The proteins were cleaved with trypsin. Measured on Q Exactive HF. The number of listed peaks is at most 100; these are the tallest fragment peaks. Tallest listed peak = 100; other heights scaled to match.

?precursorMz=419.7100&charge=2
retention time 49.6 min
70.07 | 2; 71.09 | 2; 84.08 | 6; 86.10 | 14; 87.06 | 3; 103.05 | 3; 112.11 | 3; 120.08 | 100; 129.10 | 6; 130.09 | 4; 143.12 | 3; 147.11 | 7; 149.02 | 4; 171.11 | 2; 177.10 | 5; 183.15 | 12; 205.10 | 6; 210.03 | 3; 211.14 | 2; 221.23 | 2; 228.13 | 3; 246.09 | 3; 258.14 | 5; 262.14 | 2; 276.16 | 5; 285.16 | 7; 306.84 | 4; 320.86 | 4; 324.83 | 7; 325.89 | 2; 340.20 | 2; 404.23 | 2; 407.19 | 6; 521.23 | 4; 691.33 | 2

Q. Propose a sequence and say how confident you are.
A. FGLNMEK - 0.99

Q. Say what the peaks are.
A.
| m/z | ion |
|---|---|
| 84.08 | imm. K-NH3 |
| 86.10 | imm. L/I |
| 87.06 | imm. N |
| 120.08 | imm. F |
| 129.10 | y1-H2O |
| 130.09 | y1-NH3 |
| 143.12 | int GL-CO |
| 147.11 | y1 |
| 171.11 | int GL |
| 177.10 | a2 |
| 205.10 | b2 |
| 228.13 | int LN |
| 246.09 | int NM |
| 258.14 | y2-H2O |
| 276.16 | y2 |
| 285.16 | int GLN |
| 407.19 | y3 |
| 521.23 | y4 |
| 691.33 | y6 |